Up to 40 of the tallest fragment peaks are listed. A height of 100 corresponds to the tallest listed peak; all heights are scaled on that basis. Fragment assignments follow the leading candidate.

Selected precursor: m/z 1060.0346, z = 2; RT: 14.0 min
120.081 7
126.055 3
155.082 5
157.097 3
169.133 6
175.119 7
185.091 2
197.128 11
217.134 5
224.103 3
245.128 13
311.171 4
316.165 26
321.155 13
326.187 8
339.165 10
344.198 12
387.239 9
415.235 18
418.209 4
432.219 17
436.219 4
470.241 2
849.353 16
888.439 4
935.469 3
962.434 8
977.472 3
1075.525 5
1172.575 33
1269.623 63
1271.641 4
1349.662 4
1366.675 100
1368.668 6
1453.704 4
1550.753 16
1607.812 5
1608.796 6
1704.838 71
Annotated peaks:
| m/z | ion |
|---|---|
| 175.119 | y1 |
| 432.219 | y3 |
| 849.353 | y7 |
| 962.434 | y8 |
| 1075.525 | y9 |
| 1172.575 | y10 |
| 1269.623 | y11 |
| 1366.675 | y12 |
| 1453.704 | y13 |
| 1550.753 | y14 |
| 1704.838 | y16 |
| 888.439 | y17^2+ |
| 197.128 | b2 |
| 344.198 | b3 |
| 415.235 | b4 |
| 1349.662 | y12-NH3 |
| 326.187 | b3-H2O |
| 169.133 | a2 |
| 387.239 | a4 |
| 155.082 | PG internal |
| 157.097 | PS-CO internal |
| 185.091 | PS internal |
| 217.134 | PF-CO internal |
| 245.128 | PF internal |
| 316.165 | PFA internal |
| 339.165 | PGPS internal |
| 436.219 | PGPSP internal |
| 470.241 | PFAPG internal |
| 120.081 | F immonium |
Interpretation: VPFAPGPSPPPLLGNMDQER
Confidence in the match: near certain
Not ruled out: -
Chemical formula: C95H147N25O28S
Intensity explained: 90%
Measured neutral mass: 2118.055 Da

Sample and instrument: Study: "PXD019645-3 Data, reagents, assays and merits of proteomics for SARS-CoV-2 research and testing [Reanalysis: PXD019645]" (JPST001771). Enzyme used for proteolysis: trypsin. The instrument was Orbitrap Fusion Lumos.